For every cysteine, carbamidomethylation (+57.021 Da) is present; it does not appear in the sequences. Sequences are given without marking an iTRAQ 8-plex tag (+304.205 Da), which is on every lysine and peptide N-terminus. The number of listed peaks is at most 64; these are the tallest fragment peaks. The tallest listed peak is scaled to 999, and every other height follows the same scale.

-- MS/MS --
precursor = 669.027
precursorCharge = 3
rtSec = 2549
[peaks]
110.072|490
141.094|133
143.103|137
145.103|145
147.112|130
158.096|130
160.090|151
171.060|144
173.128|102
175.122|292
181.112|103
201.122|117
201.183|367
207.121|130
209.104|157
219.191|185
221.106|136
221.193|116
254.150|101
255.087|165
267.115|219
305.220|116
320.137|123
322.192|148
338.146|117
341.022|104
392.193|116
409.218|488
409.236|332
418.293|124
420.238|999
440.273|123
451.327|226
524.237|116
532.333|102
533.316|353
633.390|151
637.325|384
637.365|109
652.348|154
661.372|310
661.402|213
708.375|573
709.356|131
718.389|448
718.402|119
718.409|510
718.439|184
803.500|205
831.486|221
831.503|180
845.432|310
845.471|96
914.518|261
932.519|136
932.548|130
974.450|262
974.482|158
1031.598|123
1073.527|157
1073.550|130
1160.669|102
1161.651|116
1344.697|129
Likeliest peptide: DLQGLTVEHAIDSFR [0.99]
Calculated mass: 2004.0583 Da; Matched intensity: 51%; Cleavages seen: 14 of 14; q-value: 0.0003; Protein: U4/U6.U5 tri-snRNP-associated protein 1 (Sart1, Q9Z315); Taxon: Mus musculus; Order not shown by the fragments: none
Labelled peaks: b1 = 420.238 | y6 = 708.375 | H immonium = 110.072 | y3 = 409.218 | y5 = 637.325 | b2 = 533.316 | y7 = 845.432 | b3 = 661.372 | y1 = 175.122 | b6-H2O = 914.518 | b5 = 831.486 | y8 = 974.482 | y9 = 1073.527 | internal HA = 209.104 | a3 = 633.390 | y2 = 322.192 | b6 = 932.548 | y12 = 1344.697 | internal EHA-H2O = 320.137 | b7 = 1031.598 | b4 = 718.402 | internal TV = 201.122 | internal EHA = 338.146 | y4 = 524.237 | y3-NH3 = 392.193 | internal TV-CO = 173.128 | b8 = 1160.669

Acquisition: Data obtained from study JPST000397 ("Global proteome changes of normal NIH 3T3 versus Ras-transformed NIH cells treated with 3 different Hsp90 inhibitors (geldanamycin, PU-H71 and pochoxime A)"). The biological source of the sample is Mus musculus. The sample: material: cultured fibroblast cells; time: 24 h treatment; medium: DMEM with 10% fetal bovine serum; mixed in run: normal NIH-3T3 and Ras-transformed NIH-3T3 cells treated with vehicle (DMSO), geldanamycin, PU-H71 or pochoxime A. The digest was prepared with trypsin. Acquired on TripleTOF 5600.